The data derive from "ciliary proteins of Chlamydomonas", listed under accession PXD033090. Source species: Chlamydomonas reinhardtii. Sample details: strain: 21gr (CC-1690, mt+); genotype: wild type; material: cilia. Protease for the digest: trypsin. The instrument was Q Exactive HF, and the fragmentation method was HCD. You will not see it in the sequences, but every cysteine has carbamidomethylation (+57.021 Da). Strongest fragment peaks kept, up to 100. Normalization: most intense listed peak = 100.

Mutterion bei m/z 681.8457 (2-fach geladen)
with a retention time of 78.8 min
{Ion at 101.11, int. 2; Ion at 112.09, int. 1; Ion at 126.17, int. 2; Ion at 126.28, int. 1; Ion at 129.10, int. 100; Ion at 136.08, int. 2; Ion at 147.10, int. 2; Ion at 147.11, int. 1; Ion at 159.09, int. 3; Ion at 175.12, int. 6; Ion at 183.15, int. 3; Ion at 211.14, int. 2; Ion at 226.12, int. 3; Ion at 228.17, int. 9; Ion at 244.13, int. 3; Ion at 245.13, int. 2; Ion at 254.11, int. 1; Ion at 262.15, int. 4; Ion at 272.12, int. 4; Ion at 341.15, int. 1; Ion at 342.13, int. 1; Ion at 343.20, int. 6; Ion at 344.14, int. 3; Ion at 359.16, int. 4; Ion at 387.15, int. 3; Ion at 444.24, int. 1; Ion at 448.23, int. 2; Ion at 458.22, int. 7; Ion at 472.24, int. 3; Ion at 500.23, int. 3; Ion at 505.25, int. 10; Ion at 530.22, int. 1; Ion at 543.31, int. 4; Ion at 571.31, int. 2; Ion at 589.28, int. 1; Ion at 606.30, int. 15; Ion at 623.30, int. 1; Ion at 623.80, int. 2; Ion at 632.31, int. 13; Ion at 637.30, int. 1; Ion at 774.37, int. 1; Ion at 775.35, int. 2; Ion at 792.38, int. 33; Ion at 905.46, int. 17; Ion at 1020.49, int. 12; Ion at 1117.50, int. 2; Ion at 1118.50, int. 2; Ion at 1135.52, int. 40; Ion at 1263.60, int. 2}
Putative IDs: {"VKDDIWTGWSR": "secure, 99%"}
Modifications: none | Elemental formula: C62H91N17O18 | Precursor error: +3.0 ppm | Explained intensity: 62% | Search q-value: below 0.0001 | Organism: Chlamydomonas reinhardtii | Neutral mass: 1361.677 Da
Peak annotations:
mz,ion
175.12,y1+ +R
262.15,y2+ +S
448.23,y3+ +W
505.25,y4+ +G
606.30,y5+ +T
792.38,y6+ +W
905.46,y7+ +I
1020.49,y8+ +D
1135.52,y9+ +D
1263.60,y10+ +K
632.31,y10++
228.17,b2+ +VK
343.20,b3+ +D
458.22,b4+ +D
571.31,b5+ +I
245.13,y2-NH3+
589.28,y5-NH3+
774.37,y6-H2O+
775.35,y6-NH3+
1117.50,y9-H2O+
1118.50,y9-NH3+
623.30,y10-H2O++
623.80,y10-NH3++
211.14,b2-NH3+
543.31,a5+
244.13,internal KD
344.14,internal DDI
359.16,internal KDD
472.24,internal KDDI
530.22,internal DDIW
101.11,K immonium
112.09,R-NH3 immonium
159.09,W immonium